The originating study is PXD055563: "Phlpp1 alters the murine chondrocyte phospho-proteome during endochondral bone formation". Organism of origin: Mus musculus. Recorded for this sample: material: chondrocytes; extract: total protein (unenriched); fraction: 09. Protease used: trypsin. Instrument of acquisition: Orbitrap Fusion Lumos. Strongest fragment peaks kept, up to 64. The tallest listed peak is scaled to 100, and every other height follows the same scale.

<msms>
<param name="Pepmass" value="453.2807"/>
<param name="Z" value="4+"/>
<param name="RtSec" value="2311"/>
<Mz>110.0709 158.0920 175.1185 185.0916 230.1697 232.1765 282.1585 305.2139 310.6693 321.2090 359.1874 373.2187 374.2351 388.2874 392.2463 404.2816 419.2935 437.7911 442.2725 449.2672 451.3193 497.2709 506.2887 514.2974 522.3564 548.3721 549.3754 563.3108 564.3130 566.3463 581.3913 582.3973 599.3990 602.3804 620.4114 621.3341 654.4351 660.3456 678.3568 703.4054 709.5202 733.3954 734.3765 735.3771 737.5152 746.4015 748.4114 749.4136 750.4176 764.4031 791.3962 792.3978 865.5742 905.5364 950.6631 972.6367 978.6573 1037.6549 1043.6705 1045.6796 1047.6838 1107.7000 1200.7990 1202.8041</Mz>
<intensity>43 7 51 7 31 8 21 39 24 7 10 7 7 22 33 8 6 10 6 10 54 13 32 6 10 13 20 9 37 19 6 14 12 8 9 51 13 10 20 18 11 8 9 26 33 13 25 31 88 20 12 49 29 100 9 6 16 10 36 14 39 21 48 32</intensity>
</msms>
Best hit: (tmtpro)-K(tmtpro)QIEHDK(tmtpro)
Conf.: 99%
Mods: a TMTpro tag on the N-terminus, a TMTpro tag on K1 and a TMTpro tag on K7
Calculated mass: 1809.0930 Da
Precursor mass error: +0.4 ppm
Bond coverage: 6 of 6
Residues whose order the peaks leave open: none
Peaks accounted for: [(451.3193, "y1+"), (566.3463, "y2+"), (703.4054, "y3+"), (737.5152, "b1+"), (865.5742, "b2+"), (978.6573, "b3+"), (1107.7000, "b4+"), (709.5202, "a1+"), (950.6631, "a3+"), (110.0709, "H immonium"), (305.2139, "whole tag")]